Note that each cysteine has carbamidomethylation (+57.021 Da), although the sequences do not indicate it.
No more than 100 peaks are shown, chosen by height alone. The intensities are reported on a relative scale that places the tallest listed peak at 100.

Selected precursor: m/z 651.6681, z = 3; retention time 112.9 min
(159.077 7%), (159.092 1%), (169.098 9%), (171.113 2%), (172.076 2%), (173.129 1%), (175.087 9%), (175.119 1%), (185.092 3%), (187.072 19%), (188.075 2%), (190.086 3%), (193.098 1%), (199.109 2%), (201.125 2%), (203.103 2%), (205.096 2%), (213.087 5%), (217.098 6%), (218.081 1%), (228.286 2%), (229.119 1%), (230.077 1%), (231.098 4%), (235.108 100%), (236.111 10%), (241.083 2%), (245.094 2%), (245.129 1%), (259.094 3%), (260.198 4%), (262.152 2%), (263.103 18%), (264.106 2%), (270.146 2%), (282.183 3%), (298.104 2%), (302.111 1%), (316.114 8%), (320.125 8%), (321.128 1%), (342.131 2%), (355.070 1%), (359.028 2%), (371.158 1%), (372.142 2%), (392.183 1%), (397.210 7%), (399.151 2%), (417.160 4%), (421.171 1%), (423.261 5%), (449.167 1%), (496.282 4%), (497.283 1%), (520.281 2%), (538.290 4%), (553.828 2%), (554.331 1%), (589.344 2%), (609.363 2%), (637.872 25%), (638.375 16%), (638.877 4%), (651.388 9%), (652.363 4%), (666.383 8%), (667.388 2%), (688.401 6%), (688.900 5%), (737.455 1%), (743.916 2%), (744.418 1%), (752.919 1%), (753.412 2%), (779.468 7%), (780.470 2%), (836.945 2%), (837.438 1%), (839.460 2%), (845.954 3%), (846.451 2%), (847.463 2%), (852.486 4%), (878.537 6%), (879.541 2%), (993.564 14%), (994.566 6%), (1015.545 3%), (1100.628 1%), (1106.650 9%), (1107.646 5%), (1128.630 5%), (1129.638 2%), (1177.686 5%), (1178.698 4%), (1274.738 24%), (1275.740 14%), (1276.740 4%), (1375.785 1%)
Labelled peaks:
  260.198 y2
  423.261 y3
  538.290 y4
  666.383 y5
  779.468 y6
  878.537 y7
  993.564 y8
  1106.650 y9
  553.828 y9^2
  1177.686 y10
  589.344 y10^2
  1274.738 y11
  637.872 y11^2
  1375.785 y12
  688.401 y12^2
  752.919 y13^2
  845.954 y15^2
  263.103 b2
  320.125 b3
  449.167 b4
  520.281 y4-18
  743.916 y13-18^2
  836.945 y15-18^2
  245.094 b2-18
  302.111 b3-18
  235.108 a2
  421.171 a4
  159.077 internal-GE-28
  169.098 internal-PA
  171.113 internal-TP-28
  187.072 internal-GE
  199.109 internal-TP
  201.125 internal-LD-28
  203.103 internal-ET-28
  205.096 internal-FG
  213.087 internal-ET-18
  229.119 internal-LD
  231.098 internal-ET
  241.083 internal-EE-18
  259.094 internal-EE
  270.146 internal-TPA
  282.183 internal-PAL
  298.104 internal-GEE-18
  316.114 internal-GEE
  392.183 internal-DYL
  397.210 internal-PALD
  417.160 internal-GEET
  609.363 internal-PALDVL
  188.075 internal-GE isotope
  236.111 a2 isotope
  264.106 b2 isotope
  321.128 b3 isotope
  554.331 y9^2 isotope
  638.375 y11^2 isotope
  638.877 y11^2 2nd isotope
  667.388 y5 isotope
  688.900 y12^2 isotope
  744.418 y13-18^2 isotope
  780.470 y6 isotope
  846.451 y15^2 isotope
  879.541 y7 isotope
  994.566 y8 isotope
  1107.646 y9 isotope
  1178.698 y10 isotope
  1275.740 y11 isotope
  1276.740 y11 2nd isotope
Candidate: DFGEETPALDVLKDYLK
Estimated probability: 99%
Alternative assignments: none found
Mods: none
Chemical formula: C89H137N19O30
Precursor error: +2.4 ppm
Intensity explained: 83%
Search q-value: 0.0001
From protein: 40S ribosomal protein S12 (RpS12, Q5UAN1)
Species: Bombyx mori
Stretches of unproven order: D1-F2, L16-K17

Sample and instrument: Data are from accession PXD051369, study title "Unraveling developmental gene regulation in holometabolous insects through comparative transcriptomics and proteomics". Sample species: Bombyx mori. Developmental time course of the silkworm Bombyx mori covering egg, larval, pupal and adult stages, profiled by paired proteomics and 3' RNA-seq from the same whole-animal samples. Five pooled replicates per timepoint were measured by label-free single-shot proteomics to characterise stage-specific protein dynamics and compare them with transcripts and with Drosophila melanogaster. Sample conditions: material: whole animal; time: egg, freshly laid (white); stage: egg. The digestion used trypsin. Instrument: Orbitrap Exploris 480; fragmentation: HCD.